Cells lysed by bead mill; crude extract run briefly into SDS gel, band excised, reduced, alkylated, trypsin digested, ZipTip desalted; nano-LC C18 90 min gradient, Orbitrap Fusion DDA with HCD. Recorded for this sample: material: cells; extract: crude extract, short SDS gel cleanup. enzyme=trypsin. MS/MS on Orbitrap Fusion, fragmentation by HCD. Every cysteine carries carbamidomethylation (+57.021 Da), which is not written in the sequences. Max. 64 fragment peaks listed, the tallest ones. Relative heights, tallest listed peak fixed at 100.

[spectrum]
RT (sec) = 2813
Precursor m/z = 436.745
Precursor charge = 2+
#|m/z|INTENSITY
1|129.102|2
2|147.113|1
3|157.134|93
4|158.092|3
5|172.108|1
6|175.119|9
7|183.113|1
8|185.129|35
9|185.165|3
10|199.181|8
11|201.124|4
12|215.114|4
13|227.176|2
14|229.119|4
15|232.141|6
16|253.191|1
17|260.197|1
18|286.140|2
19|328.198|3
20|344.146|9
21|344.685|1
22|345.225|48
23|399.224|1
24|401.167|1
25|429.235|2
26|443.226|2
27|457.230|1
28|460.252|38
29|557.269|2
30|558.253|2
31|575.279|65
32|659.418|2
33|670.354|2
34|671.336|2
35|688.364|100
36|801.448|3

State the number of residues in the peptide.
A total of 8 residues.

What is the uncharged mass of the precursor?
That works out to 871.475 Da: (m/z − 1.00728) × 2.

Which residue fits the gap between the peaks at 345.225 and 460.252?
The observed gap, 115.027, agrees with the residue mass of aspartate (D), 115.027.

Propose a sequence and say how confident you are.
ALLDDLGR
Assignment confidence: high

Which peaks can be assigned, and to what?
688.36 y6
157.13 a2
575.28 y5
345.23 y3
460.25 y4
185.13 b2
344.15 internal LDD
175.12 y1
199.18 internal LL-CO
232.14 y2
229.12 internal LD
215.11 y2-NH3
201.12 internal LD-CO
801.45 y7
158.09 y1-NH3
328.20 y3-NH3
558.25 y5-NH3
286.14 internal DLG
671.34 y6-NH3
443.23 y4-NH3
227.18 internal LL
670.35 y6-H2O
557.27 y5-H2O
344.69 y6^2+
457.23 internal LLDD
401.17 internal DDLG

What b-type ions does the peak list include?
b2.

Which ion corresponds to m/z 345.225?
m/z 345.225 is assigned as y3, that is, the last 3 residues (LGR), charge 1+.

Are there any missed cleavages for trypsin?
The peptide contains none.

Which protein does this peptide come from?
Translation initiation factor IF-2 (infB, A0AA86AJJ8, Sulfurospirillum multivorans), residues 603 to 610.